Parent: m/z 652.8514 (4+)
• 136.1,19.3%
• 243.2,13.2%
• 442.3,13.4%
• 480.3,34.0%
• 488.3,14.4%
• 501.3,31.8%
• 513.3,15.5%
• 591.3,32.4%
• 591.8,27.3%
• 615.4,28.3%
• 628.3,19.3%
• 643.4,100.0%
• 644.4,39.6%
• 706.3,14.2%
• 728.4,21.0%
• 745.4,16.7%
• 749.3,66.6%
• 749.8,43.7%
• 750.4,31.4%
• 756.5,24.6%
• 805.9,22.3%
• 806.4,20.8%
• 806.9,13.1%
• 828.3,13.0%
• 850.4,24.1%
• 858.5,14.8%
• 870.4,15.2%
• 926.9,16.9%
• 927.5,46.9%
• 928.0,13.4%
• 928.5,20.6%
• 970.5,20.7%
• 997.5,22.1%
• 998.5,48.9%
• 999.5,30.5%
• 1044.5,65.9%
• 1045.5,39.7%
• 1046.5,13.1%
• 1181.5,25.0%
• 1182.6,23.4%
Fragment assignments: 488.3 y4 | 745.4 y6 +QE | 858.5 y7 +I | 1044.5 y9 +GE | 1181.5 y10 +H | 706.3 y13^2 +ASA | 749.3 y14^2 +S | 805.9 y15^2 +I | 926.9 y19^2 | 480.3 b4 | 643.4 b5 +Y | 756.5 b6 +I | 870.4 b8 +GG | 927.5 b9 +G | 998.5 b10 +A | 615.4 a5 | 728.4 a6 | 591.8 y10^2 or b12-NH3^2 | 970.5 a10 or y8-NH3 | 136.1 imm. Y | 644.4 b5 13C | 999.5 b10 13C | 1045.5 y9 13C | 1182.6 y10 13C
Assignment: RPLLYIGGGAISASAHGEIQELAER
ID confidence: 99%
Elemental formula: C114H186N34O36
Mass error: -0.2 ppm
Cleavages seen: 13 of 24
Species: Trichodesmium erythraeum
Neutral mass: 2607.376 Da
Order taken from the database: R1-L4, A13-A15, G17-E18, Q20-E21, L22-R25

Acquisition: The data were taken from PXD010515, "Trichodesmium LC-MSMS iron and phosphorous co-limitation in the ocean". The sample under study is from Trichodesmium erythraeum IMS101. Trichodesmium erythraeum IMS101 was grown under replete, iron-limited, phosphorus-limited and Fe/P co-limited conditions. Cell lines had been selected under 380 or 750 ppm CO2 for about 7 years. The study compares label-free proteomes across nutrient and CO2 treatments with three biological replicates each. Experimental condition: strain: IMS101. Digestion enzyme: trypsin. These spectra were measured on Orbitrap Fusion. Fragments were measured at unit resolution, so match them within 0.5 m/z.